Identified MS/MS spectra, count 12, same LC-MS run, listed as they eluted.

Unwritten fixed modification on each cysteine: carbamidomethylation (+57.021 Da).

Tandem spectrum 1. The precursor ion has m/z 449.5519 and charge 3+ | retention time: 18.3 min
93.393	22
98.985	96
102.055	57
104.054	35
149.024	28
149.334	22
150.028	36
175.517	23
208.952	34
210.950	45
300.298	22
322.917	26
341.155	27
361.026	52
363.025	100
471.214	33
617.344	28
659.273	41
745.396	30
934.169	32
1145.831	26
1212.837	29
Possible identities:
* RPGCMGAEGQKR | probable
Intensity explained: 27%; Bonds covered: 4 of 11; Observed mass: 1345.634 Da
Assignments: 102.055 E immonium; 104.054 M immonium; 471.214 b4; 617.344 y5; 659.273 b6; 745.396 y7

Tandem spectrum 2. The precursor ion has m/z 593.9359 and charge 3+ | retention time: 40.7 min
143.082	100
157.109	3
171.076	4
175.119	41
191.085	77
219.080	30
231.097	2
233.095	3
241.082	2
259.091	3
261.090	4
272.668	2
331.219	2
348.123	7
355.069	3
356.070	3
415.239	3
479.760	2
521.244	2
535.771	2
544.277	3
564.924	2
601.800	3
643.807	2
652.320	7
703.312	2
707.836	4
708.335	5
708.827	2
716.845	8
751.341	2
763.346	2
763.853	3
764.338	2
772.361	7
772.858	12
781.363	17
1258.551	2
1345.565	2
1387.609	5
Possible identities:
* SMEETDEEREVNRR | confident
Intensity explained: 65%; Bonds covered: 11 of 13; Observed mass: 1778.786 Da
Assignments: 157.109 y1-H2O; 175.119 y1; 191.085 a2; 219.080 b2; 231.097 ET internal; 233.095 ME-CO internal; 241.082 EE-H2O internal; 259.091 EE internal; 261.090 ME internal; 272.668 y4^2; 331.219 y2; 348.123 b3; 415.239 y6^2; 479.760 y7^2; 521.244 y12^3; 535.771 y8-NH3^2; 544.277 y8^2; 564.924 y13^3; 601.800 y9^2; 643.807 y10-NH3^2; 652.320 y10^2; 707.836 y11-H2O^2; 708.335 y11-NH3^2; 716.845 y11^2; 772.361 y12-H2O^2; 772.858 y12-NH3^2; 781.363 y12^2

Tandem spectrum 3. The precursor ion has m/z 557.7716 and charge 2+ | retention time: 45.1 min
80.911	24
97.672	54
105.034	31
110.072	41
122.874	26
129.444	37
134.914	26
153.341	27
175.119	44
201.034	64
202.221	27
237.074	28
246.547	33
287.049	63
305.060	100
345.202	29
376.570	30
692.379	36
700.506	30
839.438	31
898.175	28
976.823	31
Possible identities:
* AGM(+15.99)FPEKYR | probable
Intensity explained: 13%; Bonds covered: 3 of 8; Observed mass: 1113.529 Da
Assignments: 175.119 y1; 692.379 y5; 839.438 y6

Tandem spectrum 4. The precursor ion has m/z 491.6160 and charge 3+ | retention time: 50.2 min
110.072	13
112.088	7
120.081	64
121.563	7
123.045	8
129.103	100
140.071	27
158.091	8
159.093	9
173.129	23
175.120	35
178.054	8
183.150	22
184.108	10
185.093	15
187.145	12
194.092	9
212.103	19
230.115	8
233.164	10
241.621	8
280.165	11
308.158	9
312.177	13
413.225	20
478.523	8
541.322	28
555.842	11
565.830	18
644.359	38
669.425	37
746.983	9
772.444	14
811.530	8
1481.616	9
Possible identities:
* QTIFNSIKKTHR | confident
Intensity explained: 41%; Bonds covered: 7 of 11; Observed mass: 1471.826 Da
Assignments: 110.072 H immonium; 112.088 R-NH3 immonium; 120.081 F immonium; 158.091 y1-NH3; 175.120 y1; 212.103 b2-H2O; 230.115 b2; 312.177 y2; 413.225 y3; 541.322 y4; 565.830 y9^2; 669.425 y5

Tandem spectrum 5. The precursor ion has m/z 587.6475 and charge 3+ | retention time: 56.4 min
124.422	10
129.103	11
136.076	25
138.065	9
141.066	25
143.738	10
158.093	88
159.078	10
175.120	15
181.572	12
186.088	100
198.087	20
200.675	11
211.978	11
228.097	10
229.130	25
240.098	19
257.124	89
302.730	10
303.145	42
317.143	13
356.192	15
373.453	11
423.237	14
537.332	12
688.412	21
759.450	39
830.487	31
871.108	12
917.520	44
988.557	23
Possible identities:
* NAAVTSGATASAAAASGKVR | probable
Intensity explained: 69%; Bonds covered: 9 of 19; Observed mass: 1759.921 Da
Assignments: 141.066 AS-H2O internal; 158.093 a2; 159.078 AS internal; 175.120 y1; 186.088 b2; 229.130 a3; 240.098 b3-NH3; 257.124 b3; 356.192 b4; 688.412 y7; 759.450 y8; 830.487 y9; 917.520 y10; 988.557 y11

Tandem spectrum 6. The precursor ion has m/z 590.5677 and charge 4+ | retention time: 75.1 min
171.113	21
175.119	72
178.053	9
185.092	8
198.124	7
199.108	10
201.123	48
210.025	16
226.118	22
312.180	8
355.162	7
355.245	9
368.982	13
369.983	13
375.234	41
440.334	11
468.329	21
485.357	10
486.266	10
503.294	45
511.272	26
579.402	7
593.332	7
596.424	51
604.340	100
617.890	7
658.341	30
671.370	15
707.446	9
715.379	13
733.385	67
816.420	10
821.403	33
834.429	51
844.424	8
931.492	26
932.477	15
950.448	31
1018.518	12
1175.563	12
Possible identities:
* DISGRRPGNFIKSPTETQSLR | probable
Intensity explained: 60%; Bonds covered: 8 of 20; Observed mass: 2358.242 Da
Assignments: 171.113 PT-CO internal; 175.119 y1; 185.092 SP internal; 199.108 PT internal; 201.123 a2; 355.162 b4-H2O; 375.234 y3; 486.266 y4-NH3; 503.294 y4; 604.340 y5; 671.370 b12^2; 715.379 y6-H2O; 733.385 y6; 816.420 y7-H2O; 834.429 y7; 931.492 y8; 1018.518 y9
Another precursor seems to contribute: RVVLKPQEYFAQHR (3+), giving 312.180 y2; 355.245 b3; 468.329 b4; 511.272 y4; 596.424 b5; 658.341 y5; 821.403 y6; 950.448 y7; 1175.563 y9

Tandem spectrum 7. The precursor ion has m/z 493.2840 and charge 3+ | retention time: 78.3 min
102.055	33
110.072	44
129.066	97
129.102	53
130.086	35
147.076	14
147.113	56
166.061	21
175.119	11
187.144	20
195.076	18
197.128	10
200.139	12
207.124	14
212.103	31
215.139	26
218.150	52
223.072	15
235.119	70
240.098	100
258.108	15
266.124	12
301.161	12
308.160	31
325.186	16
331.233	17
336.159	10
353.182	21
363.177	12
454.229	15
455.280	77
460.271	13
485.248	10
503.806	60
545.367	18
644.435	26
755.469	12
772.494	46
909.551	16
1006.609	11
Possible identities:
* EQLTPHQVTLLAK | confident
Intensity explained: 75%; Bonds covered: 9 of 12; Observed mass: 1476.830 Da
Assignments: 102.055 a1; 110.072 H immonium; 129.102 y1-H2O; 130.086 y1-NH3; 147.113 y1; 187.144 LT-CO internal; 197.128 LT-H2O internal; 200.139 y2-H2O; 207.124 PH-CO internal; 215.139 LT internal; 218.150 y2; 235.119 PH internal; 240.098 b2-H2O; 258.108 b2; 266.124 HQ internal; 331.233 y3; 353.182 b3-H2O; 363.177 PHQ internal; 454.229 b4-H2O; 455.280 y8^2; 503.806 y9^2; 545.367 y5; 644.435 y6; 755.469 y7-NH3; 772.494 y7; 909.551 y8; 1006.609 y9

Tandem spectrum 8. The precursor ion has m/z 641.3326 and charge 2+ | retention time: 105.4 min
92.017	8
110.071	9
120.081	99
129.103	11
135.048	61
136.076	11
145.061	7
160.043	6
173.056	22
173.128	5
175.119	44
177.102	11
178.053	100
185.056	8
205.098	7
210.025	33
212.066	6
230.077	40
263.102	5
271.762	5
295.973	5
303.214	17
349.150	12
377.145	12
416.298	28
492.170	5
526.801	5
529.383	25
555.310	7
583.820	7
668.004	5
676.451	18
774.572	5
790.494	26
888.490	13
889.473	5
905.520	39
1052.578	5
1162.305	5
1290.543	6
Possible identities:
* DGGFDNFILKR | confident
Intensity explained: 61%; Bonds covered: 10 of 10; Observed mass: 1280.651 Da
Assignments: 120.081 F immonium; 145.061 a2; 173.056 b2; 175.119 y1; 177.102 GF-CO internal; 205.098 GF internal; 212.066 b3-H2O; 230.077 b3; 263.102 FD internal; 303.214 y2; 349.150 a4; 377.145 b4; 416.298 y3; 492.170 b5; 526.801 y8^2; 529.383 y4; 555.310 y9^2; 583.820 y10^2; 676.451 y5; 790.494 y6; 888.490 y7-NH3; 905.520 y7

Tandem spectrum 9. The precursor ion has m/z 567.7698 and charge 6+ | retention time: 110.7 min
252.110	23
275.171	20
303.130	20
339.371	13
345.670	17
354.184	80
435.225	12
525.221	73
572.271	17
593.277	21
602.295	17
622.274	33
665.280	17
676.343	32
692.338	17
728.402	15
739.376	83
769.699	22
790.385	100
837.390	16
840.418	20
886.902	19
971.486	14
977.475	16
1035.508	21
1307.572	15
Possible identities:
* SWHNPLSAPSMWEREVQYPEHTPEHTGAK | probable
Intensity explained: 43%; Bonds covered: 7 of 28; Observed mass: 3400.575 Da
Assignments: 252.110 HN internal; 275.171 y3; 303.130 b5-NH3^2; 525.221 b4; 593.277 y11-H2O^2; 602.295 y11^2; 622.274 b5; 739.376 y7; 840.418 y8; 977.475 y9

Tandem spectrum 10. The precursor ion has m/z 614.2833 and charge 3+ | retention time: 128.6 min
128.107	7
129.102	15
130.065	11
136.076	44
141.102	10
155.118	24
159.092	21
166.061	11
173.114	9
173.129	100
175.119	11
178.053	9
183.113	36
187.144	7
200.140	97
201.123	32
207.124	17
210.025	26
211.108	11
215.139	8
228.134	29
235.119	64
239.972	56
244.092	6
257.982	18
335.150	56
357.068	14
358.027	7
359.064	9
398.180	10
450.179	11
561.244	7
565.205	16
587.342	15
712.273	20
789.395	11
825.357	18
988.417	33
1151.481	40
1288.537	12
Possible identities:
* NLDIPHYYLFDDCR | confident
Intensity explained: 52%; Bonds covered: 10 of 13; Observed mass: 1839.828 Da
Assignments: 136.076 Y immonium; 175.119 y1; 200.140 a2; 207.124 PH-CO internal; 211.108 b2-NH3; 228.134 b2; 235.119 PH internal; 335.150 y2; 398.180 PHY internal; 450.179 y3; 561.244 PHYY internal; 565.205 y4; 712.273 y5; 825.357 y6; 988.417 y7; 1151.481 y8; 1288.537 y9

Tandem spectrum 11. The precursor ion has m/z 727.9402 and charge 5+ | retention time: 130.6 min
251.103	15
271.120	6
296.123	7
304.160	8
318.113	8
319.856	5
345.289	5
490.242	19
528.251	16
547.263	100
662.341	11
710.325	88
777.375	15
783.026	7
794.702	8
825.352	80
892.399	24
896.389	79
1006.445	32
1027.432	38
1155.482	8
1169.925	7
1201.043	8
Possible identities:
* MRFAGVDDNPTITHKPWDTSEPLMADYGWER | probable
Intensity explained: 88%; Bonds covered: 11 of 30; Observed mass: 3634.665 Da
Assignments: 271.120 b2-NH3; 304.160 y2; 318.113 MAD internal; 490.242 y3; 528.251 PLMAD internal; 547.263 y4; 662.341 b6; 710.325 y5; 777.375 b7; 825.352 y6; 892.399 b8; 896.389 y7; 1006.445 b9; 1027.432 y8

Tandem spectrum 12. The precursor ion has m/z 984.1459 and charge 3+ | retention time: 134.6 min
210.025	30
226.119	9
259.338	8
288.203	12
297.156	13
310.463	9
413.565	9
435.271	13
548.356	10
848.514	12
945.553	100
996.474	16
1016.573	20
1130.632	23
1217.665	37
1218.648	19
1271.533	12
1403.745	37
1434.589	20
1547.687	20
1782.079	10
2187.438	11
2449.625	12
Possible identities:
* AISSHNSEGLDCYIWSNAPQATLFLR | probable
Intensity explained: 69%; Bonds covered: 10 of 25; Observed mass: 2949.416 Da
Assignments: 226.119 PQ internal; 288.203 y2; 297.156 APQ internal; 435.271 y3; 548.356 y4; 945.553 y8; 996.474 b10; 1130.632 y10; 1217.665 y11; 1271.533 b12; 1403.745 y12; 1434.589 b13; 1547.687 b14

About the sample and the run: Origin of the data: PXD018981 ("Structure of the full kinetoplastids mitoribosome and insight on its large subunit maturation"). The study covers Leishmania tarentolae and Trypanosoma cruzi cruzi. Digestion was done with trypsin. Instrument for these spectra: Q Exactive.